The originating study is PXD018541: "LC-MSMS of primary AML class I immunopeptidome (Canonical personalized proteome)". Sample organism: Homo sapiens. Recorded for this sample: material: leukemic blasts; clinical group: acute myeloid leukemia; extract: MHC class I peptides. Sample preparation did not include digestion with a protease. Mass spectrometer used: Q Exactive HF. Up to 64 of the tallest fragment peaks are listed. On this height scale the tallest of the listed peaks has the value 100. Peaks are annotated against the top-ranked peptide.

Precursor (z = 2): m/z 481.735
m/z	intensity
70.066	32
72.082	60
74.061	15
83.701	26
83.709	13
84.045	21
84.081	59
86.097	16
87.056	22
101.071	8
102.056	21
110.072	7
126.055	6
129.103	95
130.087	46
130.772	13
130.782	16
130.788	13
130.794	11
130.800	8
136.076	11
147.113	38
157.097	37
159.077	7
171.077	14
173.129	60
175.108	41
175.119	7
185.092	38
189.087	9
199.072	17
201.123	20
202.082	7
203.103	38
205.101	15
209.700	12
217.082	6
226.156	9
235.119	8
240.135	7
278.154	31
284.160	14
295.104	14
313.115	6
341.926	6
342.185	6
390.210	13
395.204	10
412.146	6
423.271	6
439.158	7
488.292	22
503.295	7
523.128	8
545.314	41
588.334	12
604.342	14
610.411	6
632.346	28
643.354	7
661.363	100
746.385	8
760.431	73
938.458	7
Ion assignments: 70.066 P immonium, 84.045 E-H2O immonium, 84.081 K-NH3 immonium, 86.097 L/I immonium, 87.056 N immonium, 102.056 a1+, 129.103 y1-H2O+, 130.087 y1-NH3+, 147.113 y1+, 189.087 a2+, 199.072 b2-H2O+, 217.082 b2+, 278.154 y2+, 313.115 b3-H2O+, 342.185 int. PLM, 488.292 y4+, 545.314 y5+, 632.346 y6+, 746.385 y7+
First choice: ESNSGPLMK, probability 0.99
Intensity explained: 38%
Cleavages seen: 6 of 8
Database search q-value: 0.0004
From protein: Protein phosphatase 1D (PPM1D, O15297)
Residues: 540-548
Species: Homo sapiens
Stretches of unproven order: E1-S2, P6-L7